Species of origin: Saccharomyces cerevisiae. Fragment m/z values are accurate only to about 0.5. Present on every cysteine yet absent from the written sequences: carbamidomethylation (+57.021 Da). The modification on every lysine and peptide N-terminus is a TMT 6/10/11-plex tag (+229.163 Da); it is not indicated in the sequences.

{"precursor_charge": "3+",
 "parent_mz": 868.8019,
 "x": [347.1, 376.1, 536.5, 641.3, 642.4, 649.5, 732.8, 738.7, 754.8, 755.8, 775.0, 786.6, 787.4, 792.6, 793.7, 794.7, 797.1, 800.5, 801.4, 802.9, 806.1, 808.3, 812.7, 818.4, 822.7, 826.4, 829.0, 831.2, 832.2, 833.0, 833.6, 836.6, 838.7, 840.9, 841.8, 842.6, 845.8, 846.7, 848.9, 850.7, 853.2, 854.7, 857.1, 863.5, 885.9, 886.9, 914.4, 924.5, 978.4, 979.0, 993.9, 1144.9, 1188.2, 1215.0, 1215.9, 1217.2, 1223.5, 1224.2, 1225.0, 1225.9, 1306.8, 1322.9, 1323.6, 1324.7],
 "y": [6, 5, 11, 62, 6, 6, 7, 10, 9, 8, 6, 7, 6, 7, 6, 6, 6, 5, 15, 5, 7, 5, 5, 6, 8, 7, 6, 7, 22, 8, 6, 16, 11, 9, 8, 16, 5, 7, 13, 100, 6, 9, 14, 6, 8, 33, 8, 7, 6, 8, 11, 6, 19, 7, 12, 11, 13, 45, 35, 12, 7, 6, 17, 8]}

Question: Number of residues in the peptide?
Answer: It contains 17 residues.

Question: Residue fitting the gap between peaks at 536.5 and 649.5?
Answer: Gap 113.0: leucine or isoleucine (L/I), residue mass 113.1.

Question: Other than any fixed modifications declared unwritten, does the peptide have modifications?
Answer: The answer is no.

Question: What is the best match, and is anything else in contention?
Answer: SSTLTNSSSNDKFQLCK
Chance of being right: 0.99

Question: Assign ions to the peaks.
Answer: y2+ at 536.5, y3+ at 649.5, y5+ at 924.5, y6++ at 641.3, y11++ at 886.9, y13++ at 993.9, y16++ at 1144.9, b6+ at 833.6, b11+ at 1323.6, b12++ at 840.9, b13++ at 914.4, b12-H2O++ at 832.2, b11+ iso1 at 1324.7

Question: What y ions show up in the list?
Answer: y2, y3, y5, y6, y11, y13 and y16.

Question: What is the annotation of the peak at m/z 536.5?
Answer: m/z 536.5 = y2+; the last 2 residues (CK), charge 1+.

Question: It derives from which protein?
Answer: CDC48-associated ubiquitin-like/zinc finger protein 1 (CUZ1, P53899), residues 218 to 234.

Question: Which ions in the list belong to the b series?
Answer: b6, b11, b12 and b13.